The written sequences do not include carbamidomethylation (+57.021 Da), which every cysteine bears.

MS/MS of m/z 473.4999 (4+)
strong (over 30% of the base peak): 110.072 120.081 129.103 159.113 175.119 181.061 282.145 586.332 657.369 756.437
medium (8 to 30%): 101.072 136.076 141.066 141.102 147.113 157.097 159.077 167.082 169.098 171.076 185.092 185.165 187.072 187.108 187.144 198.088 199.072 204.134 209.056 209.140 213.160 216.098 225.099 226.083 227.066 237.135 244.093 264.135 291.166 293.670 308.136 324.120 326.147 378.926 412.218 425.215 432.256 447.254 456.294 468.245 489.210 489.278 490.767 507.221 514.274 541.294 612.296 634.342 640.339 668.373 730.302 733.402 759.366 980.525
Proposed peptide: QDPPSVSVTSHVAPGKER, confident, 99%
Modifications: none
Molecular formula: C80H131N25O28
Share of listed intensity explained: 63%
Bond coverage: 11 of 17
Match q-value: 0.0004
Organism: Equus caballus
Marked peaks: 101.072 a1; 110.072 imm. H; 141.102 internal AP-CO; 157.097 internal PS-CO; 159.113 internal SV-CO; 167.082 internal PS-H2O; 169.098 internal AP; 175.119 y1; 185.092 internal PS; 187.108 internal SV; 209.140 internal HV-CO; 216.098 a2; 225.099 internal SH; 226.083 b2-H2O; 227.066 b2-NH3; 237.135 internal HV; 244.093 b2; 264.135 internal PPS-H2O; 282.145 internal PPS; 293.670 y5++; 308.136 internal TSH-H2O; 324.120 b3-NH3; 326.147 internal TSH; 412.218 internal PGKE; 425.215 internal VTSH; 432.256 y3; 447.254 y8++; 468.245 internal PPSVS; 489.278 y4; 490.767 y9++; 507.221 b5-H2O; 541.294 y10++; 586.332 y5; 634.342 y12++; 640.339 y6-NH3; 657.369 y6; 756.437 y7; 980.525 y9

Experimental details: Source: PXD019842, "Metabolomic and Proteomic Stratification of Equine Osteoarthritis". Species: Equus caballus. Conditions of this sample: material: synovial fluid; extract: native (no depletion). Proteolysis: trypsin. Instrument = Q Exactive.